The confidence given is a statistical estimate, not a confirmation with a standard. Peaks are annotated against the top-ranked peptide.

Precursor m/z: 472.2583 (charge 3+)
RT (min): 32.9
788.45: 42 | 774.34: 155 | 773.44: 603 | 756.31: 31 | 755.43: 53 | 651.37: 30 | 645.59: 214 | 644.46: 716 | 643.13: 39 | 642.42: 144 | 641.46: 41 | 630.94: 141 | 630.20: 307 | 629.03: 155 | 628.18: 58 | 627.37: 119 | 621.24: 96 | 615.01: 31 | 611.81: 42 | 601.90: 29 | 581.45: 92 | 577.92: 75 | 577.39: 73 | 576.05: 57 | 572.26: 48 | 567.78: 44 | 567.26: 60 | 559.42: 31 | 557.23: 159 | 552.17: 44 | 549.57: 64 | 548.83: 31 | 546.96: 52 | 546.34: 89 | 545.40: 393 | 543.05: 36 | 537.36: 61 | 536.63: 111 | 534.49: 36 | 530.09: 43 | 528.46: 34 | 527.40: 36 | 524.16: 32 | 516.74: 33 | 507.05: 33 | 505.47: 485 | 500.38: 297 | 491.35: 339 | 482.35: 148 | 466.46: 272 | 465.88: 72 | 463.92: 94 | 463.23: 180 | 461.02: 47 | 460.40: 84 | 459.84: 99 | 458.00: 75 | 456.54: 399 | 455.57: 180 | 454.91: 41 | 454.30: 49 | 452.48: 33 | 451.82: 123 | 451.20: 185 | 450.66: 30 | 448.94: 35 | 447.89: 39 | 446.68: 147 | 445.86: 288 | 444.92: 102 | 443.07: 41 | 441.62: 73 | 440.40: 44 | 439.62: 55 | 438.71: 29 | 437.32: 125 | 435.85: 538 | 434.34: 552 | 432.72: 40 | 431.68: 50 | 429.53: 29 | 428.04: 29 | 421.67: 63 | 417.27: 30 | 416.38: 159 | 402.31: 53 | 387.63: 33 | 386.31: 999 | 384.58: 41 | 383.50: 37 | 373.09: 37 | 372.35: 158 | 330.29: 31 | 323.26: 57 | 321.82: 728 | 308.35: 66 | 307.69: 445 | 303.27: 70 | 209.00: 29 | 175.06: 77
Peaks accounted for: y2 +QR = 303.27; y3 +L = 416.38; y4 +E = 545.40; y5 +V = 644.46; y6 +E = 773.44; y8 2+ +AH = 491.35; b1 +[+304.2071]-E = 434.34; b2 +A = 505.47; b3 +H = 642.42; b3 2+ = 321.82; b4 2+ +E = 386.31; b5 2+ +V = 435.85; b6 2+ +E = 500.38; b7 2+ +L = 557.23; b8 2+ +Q = 621.24; y8-H2O 2+ = 482.35; p-H2O 3+ = 466.46; y3 isotope = 417.27; y4 isotope = 546.34; y5 isotope = 645.59; y6 isotope = 774.34
Peptide matches: {"[+304.2071]-EAHEVELQR": "99%"}
Mass error: -0.4 ppm
Matched intensity: 54%
Bonds covered: 8 of 8
From protein: Ribosome biogenesis protein NOP53 (Nop53, Q8BK35)
Organism: Mus musculus
Measured neutral mass: 1413.753 Da
Order not fixed by the main ion series: none

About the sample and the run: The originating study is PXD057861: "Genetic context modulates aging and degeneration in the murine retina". The sample was sourced from Mus musculus. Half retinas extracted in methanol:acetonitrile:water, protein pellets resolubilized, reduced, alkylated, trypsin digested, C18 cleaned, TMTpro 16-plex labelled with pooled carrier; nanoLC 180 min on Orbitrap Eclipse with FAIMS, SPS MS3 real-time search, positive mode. Conditions of this sample: material: retina; mixed conditions: nine mouse strains at 4, 12 and 18 months, both sexes, plus pooled carrier channel. Protease used: trypsin. Instrument: Orbitrap Eclipse (fragmentation by CID). Fragment tolerance: 0.5 m/z.